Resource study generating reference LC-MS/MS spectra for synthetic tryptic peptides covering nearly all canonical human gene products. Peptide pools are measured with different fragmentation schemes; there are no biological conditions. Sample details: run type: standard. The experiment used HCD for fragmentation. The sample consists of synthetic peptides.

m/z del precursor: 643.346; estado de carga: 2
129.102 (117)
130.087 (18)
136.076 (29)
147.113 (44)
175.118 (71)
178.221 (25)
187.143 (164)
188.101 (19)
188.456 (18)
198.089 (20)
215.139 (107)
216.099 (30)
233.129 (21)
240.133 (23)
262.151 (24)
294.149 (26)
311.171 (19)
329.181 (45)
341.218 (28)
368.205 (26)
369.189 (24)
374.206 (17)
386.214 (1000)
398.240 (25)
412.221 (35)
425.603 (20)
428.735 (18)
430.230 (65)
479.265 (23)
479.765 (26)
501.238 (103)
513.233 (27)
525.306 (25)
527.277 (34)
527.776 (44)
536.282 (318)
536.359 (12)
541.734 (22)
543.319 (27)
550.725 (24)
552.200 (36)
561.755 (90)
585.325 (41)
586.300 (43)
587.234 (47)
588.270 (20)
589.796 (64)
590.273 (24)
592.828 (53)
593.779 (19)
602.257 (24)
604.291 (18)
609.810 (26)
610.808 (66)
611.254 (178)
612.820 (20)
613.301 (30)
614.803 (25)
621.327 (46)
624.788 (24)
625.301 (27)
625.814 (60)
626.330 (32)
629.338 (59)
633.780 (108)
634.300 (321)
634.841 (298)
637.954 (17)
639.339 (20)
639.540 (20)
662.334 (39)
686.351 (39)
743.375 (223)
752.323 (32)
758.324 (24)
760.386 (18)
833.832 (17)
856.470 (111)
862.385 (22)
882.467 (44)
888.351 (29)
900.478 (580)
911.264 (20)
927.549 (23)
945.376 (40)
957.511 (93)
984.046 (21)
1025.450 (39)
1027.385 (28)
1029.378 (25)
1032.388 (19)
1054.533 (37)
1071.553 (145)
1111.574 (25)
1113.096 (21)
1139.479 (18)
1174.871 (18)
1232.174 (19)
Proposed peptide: TLNTLNKDPNR 0.99
Modified residues: none
Chemical formula: C53H92N18O19
Calculated mass: 1284.6786 Da
Intensity explained: 61%
Neutral mass: 1284.677 Da
Stretches of unproven order: P9-N10
Interpreted peaks: 386.214 is y_3 | 900.478 is b_8 | 536.282 is y_9++ | 634.841 is precursor-NH3++ | 743.375 is y_6 | 187.143 is a_2 | 1071.553 is y_9 | 856.470 is y_7 | 215.139 is b_2 | 501.238 is y_4 | 957.511 is y_8 | 175.118 is y_1 | 430.230 is b_4 | 629.338 is y_5 | 592.828 is y_10++ | 329.181 is b_3 | 527.776 is y_9-H2O++ 13C | 882.467 is b_8-H2O | 1054.533 is y_9-NH3 | 412.221 is b_4-H2O | 527.277 is y_9-H2O++ | 216.099 is internal-NT | 543.319 is b_5 | 368.205 is y_3-H2O | 479.765 is y_8++ 13C | 1111.574 is b_10 | 525.306 is b_5-H2O | 369.189 is y_3-NH3 | 479.265 is y_8++ | 639.339 is b_6-H2O | 198.089 is internal-NT-H2O | 311.171 is b_3-H2O | 188.101 is internal-NT-CO | 428.735 is y_7++